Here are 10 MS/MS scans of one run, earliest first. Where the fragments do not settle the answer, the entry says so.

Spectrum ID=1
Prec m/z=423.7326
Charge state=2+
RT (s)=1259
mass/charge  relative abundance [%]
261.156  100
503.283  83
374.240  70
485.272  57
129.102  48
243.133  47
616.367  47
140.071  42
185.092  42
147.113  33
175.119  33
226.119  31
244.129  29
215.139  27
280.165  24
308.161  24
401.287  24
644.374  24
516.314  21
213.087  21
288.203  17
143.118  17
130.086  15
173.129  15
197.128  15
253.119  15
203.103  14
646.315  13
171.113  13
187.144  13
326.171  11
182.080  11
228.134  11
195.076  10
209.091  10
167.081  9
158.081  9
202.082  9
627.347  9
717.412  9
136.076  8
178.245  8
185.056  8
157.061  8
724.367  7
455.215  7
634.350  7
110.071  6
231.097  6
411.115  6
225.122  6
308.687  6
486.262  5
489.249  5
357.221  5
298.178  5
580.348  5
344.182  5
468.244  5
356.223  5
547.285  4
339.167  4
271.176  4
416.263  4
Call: ETLEINK (confident)
Molecular formula: C36H63N9O14
Calculated mass: 845.4494 Da
Precursor error: +1.4 ppm
Neutral mass: 845.451 Da
Order not fixed by the main ion series: none
Annotation:
y1-H2O 129.10
y1-NH3 130.09
y1 147.11
int TL-CO 187.14
int TL-H2O 197.13
a2 203.10
b2-H2O 213.09
int TL 215.14
int LE-H2O 225.12
int IN 228.13
b2 231.10
int LE 243.13
y2-NH3 244.13
y2 261.16
y5++ 308.69
b3-H2O 326.17
b3 344.18
y3 374.24
b4-H2O 455.22
y4-H2O 485.27
y4 503.28
y5 616.37
y6 717.41

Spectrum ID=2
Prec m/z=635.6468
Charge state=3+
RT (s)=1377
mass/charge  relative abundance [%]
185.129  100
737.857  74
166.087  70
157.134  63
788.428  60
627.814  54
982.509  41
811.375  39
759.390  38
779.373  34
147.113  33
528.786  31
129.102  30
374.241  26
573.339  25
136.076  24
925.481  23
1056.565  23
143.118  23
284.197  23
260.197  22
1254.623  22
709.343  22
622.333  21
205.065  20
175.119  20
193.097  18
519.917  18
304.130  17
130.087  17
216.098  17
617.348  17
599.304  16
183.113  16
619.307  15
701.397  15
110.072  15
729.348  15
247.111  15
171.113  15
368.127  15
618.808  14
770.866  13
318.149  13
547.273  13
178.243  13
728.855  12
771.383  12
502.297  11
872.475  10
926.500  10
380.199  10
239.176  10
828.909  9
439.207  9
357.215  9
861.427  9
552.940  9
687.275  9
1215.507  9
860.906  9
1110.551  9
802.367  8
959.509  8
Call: IAVM(+15.99)GYGSQGHSQAQNLK (confident)
Molecular formula: C80H129N25O27S
Calculated mass: 1903.9210 Da
Precursor error: -1.3 ppm
Neutral mass: 1903.919 Da
Order not fixed by the main ion series: I1-A2, S8-Q9
Annotation:
H immonium 110.07
y1-H2O 129.10
y1-NH3 130.09
Y immonium 136.08
int AV-CO 143.12
y1 147.11
a2 157.13
int AV 171.11
b2 185.13
int M(+15.99)G 205.07
int SQ 216.10
int VM(+15.99) 247.11
y2 260.20
b3 284.20
int AVM(+15.99) 318.15
y3-NH3 357.22
int M(+15.99)GY 368.13
y3 374.24
y4 502.30
y10-NH3++ 547.27
y5 573.34
y11++ 599.30
y12-H2O++ 618.81
y12-NH3++ 619.31
y12++ 627.81
y6 701.40
y13++ 709.34
y14-H2O++ 728.86
y14-NH3++ 729.35
y14++ 737.86
y15-CH4SO++ 779.37
y7 788.43
y15-H2O++ 802.37
y15++ 811.38
y16-CH4SO++ 828.91
y16++ 860.91
y8 925.48
y9 982.51
y12 1254.62

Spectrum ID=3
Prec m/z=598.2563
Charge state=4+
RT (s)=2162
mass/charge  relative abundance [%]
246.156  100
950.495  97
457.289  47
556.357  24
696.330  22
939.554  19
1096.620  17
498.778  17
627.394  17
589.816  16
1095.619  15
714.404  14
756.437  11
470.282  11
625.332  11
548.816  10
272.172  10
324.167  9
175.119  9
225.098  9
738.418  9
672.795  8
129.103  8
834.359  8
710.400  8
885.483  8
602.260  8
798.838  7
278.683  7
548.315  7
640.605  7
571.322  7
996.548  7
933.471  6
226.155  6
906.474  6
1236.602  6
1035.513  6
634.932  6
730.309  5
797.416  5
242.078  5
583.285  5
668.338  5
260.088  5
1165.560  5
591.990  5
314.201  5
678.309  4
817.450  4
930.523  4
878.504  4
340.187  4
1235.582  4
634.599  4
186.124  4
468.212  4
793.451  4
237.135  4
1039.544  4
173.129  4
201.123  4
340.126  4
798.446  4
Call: ENNIDHAHDFFDESSRDEGR (probable)
Molecular formula: C98H140N32O39
Calculated mass: 2388.9955 Da
Precursor error: +0.2 ppm
Neutral mass: 2388.996 Da
Order not fixed by the main ion series: E1-I4, F10-D12, E13-G19
Annotation:
y1 175.12
b3-H2O 340.13
y8++ 468.21
y15+++ 602.26
y16+++ 640.61
y11++ 672.80
y12++ 730.31
y13++ 798.84
y14++ 834.36
Another precursor seems to contribute: GSDISHVPLEEAVGKPR, 3+, precursor 597.65. Ions: b3 260.09, y2 272.17, y4 457.29, y5 556.36, y6 627.39, b7 696.33, y7 756.44, y8 885.48, b9 906.47, b10 1035.51, y10 1095.62

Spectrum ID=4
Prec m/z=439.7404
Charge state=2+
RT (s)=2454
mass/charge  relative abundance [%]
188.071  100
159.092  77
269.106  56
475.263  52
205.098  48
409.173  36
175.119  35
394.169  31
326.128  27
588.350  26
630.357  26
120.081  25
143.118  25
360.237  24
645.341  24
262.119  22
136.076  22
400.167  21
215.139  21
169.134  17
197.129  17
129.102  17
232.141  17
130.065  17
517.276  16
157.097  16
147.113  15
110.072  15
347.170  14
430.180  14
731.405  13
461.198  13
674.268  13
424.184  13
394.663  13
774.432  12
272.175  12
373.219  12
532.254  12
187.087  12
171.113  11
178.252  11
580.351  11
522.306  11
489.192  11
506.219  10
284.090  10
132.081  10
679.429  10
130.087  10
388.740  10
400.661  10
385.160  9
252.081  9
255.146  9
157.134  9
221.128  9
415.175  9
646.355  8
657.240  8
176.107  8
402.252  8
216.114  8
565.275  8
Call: VTIFADGR (probable)
Molecular formula: C39H63N11O12
Calculated mass: 877.4658 Da
Precursor error: +0.5 ppm
Neutral mass: 877.466 Da
Order not fixed by the main ion series: V1-I3, F4-A5
Annotation:
F immonium 120.08
y1 175.12
y2 232.14
y3 347.17
y5 565.28

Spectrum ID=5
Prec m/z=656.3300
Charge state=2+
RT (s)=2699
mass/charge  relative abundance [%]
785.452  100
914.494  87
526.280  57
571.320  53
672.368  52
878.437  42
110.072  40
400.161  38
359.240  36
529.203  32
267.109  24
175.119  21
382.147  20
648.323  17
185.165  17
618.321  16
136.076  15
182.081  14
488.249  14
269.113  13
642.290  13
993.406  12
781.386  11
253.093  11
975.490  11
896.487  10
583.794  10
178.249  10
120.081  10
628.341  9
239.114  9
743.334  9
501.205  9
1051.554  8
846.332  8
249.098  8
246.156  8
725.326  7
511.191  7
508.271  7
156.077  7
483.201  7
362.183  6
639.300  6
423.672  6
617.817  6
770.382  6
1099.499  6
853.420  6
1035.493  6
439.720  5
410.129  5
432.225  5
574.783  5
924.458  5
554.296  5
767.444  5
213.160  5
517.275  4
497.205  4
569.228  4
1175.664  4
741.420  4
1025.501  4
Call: LVEDGM(+15.99)EVYLK (possible)
Neutral mass: 1310.645 Da
Annotation:
Y immonium 136.08
a2 185.17
b2 213.16
y6-NH3 781.39
y9-CH4SO 1035.49
y9 1099.50

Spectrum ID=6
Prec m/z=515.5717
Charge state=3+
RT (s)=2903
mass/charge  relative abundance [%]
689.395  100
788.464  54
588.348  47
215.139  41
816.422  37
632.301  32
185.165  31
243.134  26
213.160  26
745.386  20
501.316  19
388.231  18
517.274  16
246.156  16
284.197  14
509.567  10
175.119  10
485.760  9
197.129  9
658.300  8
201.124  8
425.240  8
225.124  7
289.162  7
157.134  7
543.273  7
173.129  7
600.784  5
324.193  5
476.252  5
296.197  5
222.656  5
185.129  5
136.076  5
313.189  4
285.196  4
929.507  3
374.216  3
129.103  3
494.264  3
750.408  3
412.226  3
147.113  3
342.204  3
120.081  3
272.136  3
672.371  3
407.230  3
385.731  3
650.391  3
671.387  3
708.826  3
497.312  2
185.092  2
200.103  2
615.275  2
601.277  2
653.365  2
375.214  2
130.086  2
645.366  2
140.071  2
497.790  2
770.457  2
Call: QTDDDFYTDLRR (probable)
Molecular formula: C65H97N19O25
Calculated mass: 1543.6903 Da
Precursor error: +1.9 ppm
Neutral mass: 1543.693 Da
Order not fixed by the main ion series: Y7-D9, L10-R11
Annotation:
F immonium 120.08
Y immonium 136.08
y1 175.12
y3++ 222.66
y6++ 412.23
y7++ 485.76
p-H2O+++ 509.57
y8++ 543.27
y9++ 600.78
y10++ 658.30
y11++ 708.83
Another precursor seems to contribute: VLALDGVDAR, 2+, precursor 514.79. Ions: b2 213.16, y2 246.16, b3 284.20, y5 517.27, y6 632.30, y7 745.39, y8 816.42, y9 929.51

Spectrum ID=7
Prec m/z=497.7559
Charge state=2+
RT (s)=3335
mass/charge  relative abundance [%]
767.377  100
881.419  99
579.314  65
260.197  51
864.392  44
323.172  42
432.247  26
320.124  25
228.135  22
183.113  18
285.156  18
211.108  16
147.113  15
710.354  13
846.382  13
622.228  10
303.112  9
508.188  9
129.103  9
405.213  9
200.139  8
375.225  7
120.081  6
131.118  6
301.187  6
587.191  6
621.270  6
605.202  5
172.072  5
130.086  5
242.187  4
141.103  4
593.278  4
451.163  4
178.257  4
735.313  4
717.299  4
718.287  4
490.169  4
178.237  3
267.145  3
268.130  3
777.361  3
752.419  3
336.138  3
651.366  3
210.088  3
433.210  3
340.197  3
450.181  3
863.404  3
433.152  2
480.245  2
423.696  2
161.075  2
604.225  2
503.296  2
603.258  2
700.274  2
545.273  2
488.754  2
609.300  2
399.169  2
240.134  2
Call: INGMFGDIK (confident)
Molecular formula: C44H71N11O13S
Calculated mass: 993.4954 Da
Precursor error: +1.9 ppm
Neutral mass: 993.497 Da
Order not fixed by the main ion series: none
Annotation:
F immonium 120.08
y1-H2O 129.10
y1-NH3 130.09
y1 147.11
int NG 172.07
a2 200.14
b2-NH3 211.11
b2 228.14
y2-H2O 242.19
y2 260.20
b3-H2O 267.15
b3-NH3 268.13
b3 285.16
int NGM 303.11
int FGD 320.12
int GMF 336.14
y3 375.23
b4-NH3 399.17
y4 432.25
int FGDI 433.21
int NGMF 450.18
int MFGD 451.16
p-H2O++ 488.75
y5 579.31
b6-NH3 603.26
y6 710.35
b7-H2O 717.30
b7-NH3 718.29
b7 735.31
y7 767.38
y8-H2O 863.40
y8-NH3 864.39
y8 881.42

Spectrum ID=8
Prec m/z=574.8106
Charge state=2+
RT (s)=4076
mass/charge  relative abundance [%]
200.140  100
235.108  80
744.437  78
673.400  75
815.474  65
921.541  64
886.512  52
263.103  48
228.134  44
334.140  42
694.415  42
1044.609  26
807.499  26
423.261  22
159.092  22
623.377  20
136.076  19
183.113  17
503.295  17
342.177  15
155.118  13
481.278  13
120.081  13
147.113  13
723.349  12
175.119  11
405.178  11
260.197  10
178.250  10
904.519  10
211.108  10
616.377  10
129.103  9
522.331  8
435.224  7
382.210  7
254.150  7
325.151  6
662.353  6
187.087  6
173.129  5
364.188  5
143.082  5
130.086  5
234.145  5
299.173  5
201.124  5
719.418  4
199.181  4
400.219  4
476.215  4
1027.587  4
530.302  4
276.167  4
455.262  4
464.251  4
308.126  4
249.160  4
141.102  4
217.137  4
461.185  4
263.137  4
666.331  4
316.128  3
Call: DFAAAGINLTR (probable)
Molecular formula: C50H81N15O16
Calculated mass: 1147.5986 Da
Precursor error: +7.0 ppm
Neutral mass: 1147.607 Da
Order not fixed by the main ion series: D1-F2, N8-L9
Annotation:
F immonium 120.08
int AA 143.08
y1 175.12
a2 235.11
b2 263.10
y2 276.17
b3-H2O 316.13
b3 334.14
b4 405.18
b5 476.22
y4 503.30
y5 616.38
y6 673.40
y7 744.44
y8 815.47
y9 886.51
Another precursor seems to contribute: NLNLATVYIK, 2+, precursor 574.83. Ions: y1 147.11, b2 228.13, y2 260.20, b3 342.18, y3 423.26, b4 455.26, y4 522.33, y5 623.38, y6 694.42, y7 807.50, y8 921.54

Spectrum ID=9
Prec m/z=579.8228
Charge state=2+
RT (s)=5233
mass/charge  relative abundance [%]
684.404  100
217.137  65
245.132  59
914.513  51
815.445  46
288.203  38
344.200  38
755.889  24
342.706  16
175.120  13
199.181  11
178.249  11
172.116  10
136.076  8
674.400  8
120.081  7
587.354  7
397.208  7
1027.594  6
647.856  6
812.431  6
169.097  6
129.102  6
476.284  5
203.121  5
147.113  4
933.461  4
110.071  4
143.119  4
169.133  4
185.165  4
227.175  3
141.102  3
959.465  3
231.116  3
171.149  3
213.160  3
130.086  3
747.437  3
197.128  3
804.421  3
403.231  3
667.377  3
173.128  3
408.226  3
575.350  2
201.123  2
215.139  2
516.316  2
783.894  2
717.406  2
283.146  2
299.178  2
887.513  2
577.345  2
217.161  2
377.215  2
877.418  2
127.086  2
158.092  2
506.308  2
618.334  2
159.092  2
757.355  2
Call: MLVMPAIDLR (confident)
Molecular formula: C51H91N13O13S2
Calculated mass: 1157.6301 Da
Precursor error: +0.8 ppm
Neutral mass: 1157.631 Da
Order not fixed by the main ion series: none
Annotation:
int PA-CO 141.10
y1-NH3 158.09
int PA 169.10
y1 175.12
int LV-CO 185.17
int VM-CO 203.12
int LV 213.16
a2 217.14
int VM 231.12
b2 245.13
y2 288.20
y6++ 342.71
b3 344.20
int PAID 397.21
y3 403.23
y7++ 408.23
y4 516.32
y5 587.35
y6-NH3 667.38
y6 684.40
y7 815.45
y8 914.51
y9 1027.59

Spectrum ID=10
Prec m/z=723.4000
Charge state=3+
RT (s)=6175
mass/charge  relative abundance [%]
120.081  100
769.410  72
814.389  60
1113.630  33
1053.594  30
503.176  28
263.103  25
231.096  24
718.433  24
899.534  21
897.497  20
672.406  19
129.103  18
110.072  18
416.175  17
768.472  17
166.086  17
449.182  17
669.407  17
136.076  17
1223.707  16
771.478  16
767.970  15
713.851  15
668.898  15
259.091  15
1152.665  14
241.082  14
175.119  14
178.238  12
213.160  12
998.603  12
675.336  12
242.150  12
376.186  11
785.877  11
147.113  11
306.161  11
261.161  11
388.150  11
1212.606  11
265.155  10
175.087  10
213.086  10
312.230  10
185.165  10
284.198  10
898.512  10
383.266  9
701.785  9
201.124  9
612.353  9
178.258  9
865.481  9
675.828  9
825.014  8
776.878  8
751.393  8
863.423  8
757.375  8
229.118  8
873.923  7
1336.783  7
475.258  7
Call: EEFDLVVLAVGVKPPIDAEK (confident)
Molecular formula: C100H162N22O31
Calculated mass: 2167.1776 Da
Precursor error: +0.2 ppm
Neutral mass: 2167.178 Da
Order not fixed by the main ion series: F3-L5, G11-V12, P14-E19
Annotation:
F immonium 120.08
y1-H2O 129.10
y1 147.11
int LV-CO 185.17
int DL-CO 201.12
int LV 213.16
int DL 229.12
a2 231.10
b2-H2O 241.08
b2 259.09
int FD 263.10
int VLA 284.20
int LVV 312.23
int FDL 376.19
int VVLA 383.27
b3-H2O 388.15
int FDLV 475.26
b4-H2O 503.18
y12++ 612.35
y13++ 668.90
y14++ 718.43
y7-H2O 751.39
y15++ 767.97
y15++ isotope 768.47
y7 769.41
b7-H2O 814.39
y8 897.50
y10 1053.59
y11 1152.67
y12 1223.71
y13 1336.78
Another precursor seems to contribute: FWDVQVSISLPR, 2+, precursor 723.89. Ions: y1 175.12, b3 449.18, y6 672.41, y7 771.48, y8 899.53, y9 998.60, y10 1113.63

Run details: Sample origin: Moorella thermoacetica ATCC 39073. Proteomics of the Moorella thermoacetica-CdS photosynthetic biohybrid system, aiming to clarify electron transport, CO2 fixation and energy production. Recorded for this sample: strain: ATCC 39073. Digestion enzyme: trypsin. Tandem mass spectra were obtained on Orbitrap Fusion Lumos by means of HCD fragmentation.